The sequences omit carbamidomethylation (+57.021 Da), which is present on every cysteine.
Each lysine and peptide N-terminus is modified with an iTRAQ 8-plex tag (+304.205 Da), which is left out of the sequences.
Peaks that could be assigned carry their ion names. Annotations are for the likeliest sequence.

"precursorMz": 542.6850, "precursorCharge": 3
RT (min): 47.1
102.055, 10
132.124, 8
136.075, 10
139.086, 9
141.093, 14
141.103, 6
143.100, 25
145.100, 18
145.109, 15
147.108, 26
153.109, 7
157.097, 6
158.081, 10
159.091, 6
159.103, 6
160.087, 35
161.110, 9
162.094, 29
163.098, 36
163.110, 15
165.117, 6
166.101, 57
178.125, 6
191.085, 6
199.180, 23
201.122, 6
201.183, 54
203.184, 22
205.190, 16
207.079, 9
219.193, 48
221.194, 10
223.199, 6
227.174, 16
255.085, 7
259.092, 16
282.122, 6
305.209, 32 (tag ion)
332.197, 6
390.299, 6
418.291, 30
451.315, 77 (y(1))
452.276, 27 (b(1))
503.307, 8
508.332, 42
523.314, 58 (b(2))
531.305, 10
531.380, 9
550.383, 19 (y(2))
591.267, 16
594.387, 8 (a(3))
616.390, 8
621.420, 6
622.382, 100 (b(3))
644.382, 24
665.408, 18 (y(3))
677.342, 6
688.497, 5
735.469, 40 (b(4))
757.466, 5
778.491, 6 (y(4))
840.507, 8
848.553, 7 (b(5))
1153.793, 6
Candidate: FAVILLDVK
Confidence in the match: confident, 99%
Other possibilities: none
Modified residues: only the fixed ones | Molecular formula: C64[13C]14H132N16[15N]2O18 | Calculated monoisotopic mass: 1625.0377 Da | Intensity explained: 33% | Cleavages seen: 8 of 8 | Protein match: UPF0758 protein MAE_44350 (MAE_44350, B0JTF4) | Residues: 136-144 | Protein's organism: Microcystis aeruginosa

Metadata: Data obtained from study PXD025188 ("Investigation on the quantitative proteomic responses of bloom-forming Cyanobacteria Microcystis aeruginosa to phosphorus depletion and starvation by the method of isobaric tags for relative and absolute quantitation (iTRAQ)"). The material is from Microcystis aeruginosa. The study asks how phosphorus limitation changes the proteome of the bloom-forming cyanobacterium Microcystis aeruginosa FACHB-905 and its microcystin production. Cultures were grown for 7 days at 5.4, 0.054 or 0 mg/L phosphorus, and biological replicates were combined in one 8-plex iTRAQ experiment. The runs are the 15 SCX fractions of that single labelled mixture. Conditions of this sample: strain: FACHB-905; material: cells; medium: BG-11 with varied phosphorus; time: 7 days; mixed conditions: phosphorus 5.4 mg/L (2 replicates), 0.054 mg/L (3 replicates), 0 mg/L (3 replicates); fraction: SCX fraction 5. Protein cleavage by trypsin. Instrument and fragmentation method: Q Exactive HF, HCD.